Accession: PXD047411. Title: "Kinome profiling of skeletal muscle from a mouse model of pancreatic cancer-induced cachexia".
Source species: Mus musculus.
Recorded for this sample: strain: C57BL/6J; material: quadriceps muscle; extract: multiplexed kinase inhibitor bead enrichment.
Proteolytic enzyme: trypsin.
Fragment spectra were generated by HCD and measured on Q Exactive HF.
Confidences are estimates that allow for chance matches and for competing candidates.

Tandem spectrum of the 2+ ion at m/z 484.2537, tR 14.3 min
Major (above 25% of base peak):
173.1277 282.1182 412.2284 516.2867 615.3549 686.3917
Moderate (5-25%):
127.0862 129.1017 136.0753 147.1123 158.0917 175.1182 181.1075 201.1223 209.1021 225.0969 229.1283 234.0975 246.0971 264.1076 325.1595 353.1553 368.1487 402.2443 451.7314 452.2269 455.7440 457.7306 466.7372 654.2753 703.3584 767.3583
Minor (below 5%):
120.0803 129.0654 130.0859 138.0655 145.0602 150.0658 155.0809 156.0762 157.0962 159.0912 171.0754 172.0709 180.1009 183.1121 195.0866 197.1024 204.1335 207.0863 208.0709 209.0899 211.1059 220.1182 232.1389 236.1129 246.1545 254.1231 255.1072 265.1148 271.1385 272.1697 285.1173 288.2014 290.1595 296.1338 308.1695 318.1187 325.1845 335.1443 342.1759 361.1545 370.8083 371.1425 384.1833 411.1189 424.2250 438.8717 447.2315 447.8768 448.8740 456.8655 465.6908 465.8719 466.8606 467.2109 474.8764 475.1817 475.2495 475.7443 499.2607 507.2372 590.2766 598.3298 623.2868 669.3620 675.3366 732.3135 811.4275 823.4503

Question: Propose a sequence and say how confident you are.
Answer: GSHAVNGVAR, very high

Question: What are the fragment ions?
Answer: 686.3917 is y7 | 615.3549 is y6 | 412.2284 is y8²⁺ | 282.1182 is b3 | 516.2867 is y5 | 353.1553 is b4 | 175.1182 is y1 | 209.1021 is int HA | 264.1076 is b3-H2O | 129.1017 is int GV-CO | 402.2443 is y4 | 452.2269 is b5 | 181.1075 is int HA-CO | 158.0917 is y1-NH3 | 229.1283 is y2-NH3 | 225.0969 is int SH | 325.1595 is a4 | 455.7440 is y9²⁺ | 475.2495 is parent-H2O²⁺ | 499.2607 is y5-NH3 | 335.1443 is b4-H2O | 475.7443 is parent-NH3²⁺ | 823.4503 is y8 | 246.1545 is y2 | 342.1759 is int AVNG | 254.1231 is a3 | 271.1385 is int VNG | 145.0602 is b2 | 308.1695 is int HAV | 623.2868 is b7 | 669.3620 is y7-NH3 | 598.3298 is y6-NH3 | 197.1024 is int SH-CO | 172.0709 is int NG | 207.0863 is int SH-H2O | 296.1338 is int SHA | 157.0962 is int GV | 447.2315 is y9-NH3²⁺

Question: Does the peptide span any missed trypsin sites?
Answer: There are none.

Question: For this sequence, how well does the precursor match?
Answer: With a calculated m/z of 484.2570, the error comes to -6.9 ppm.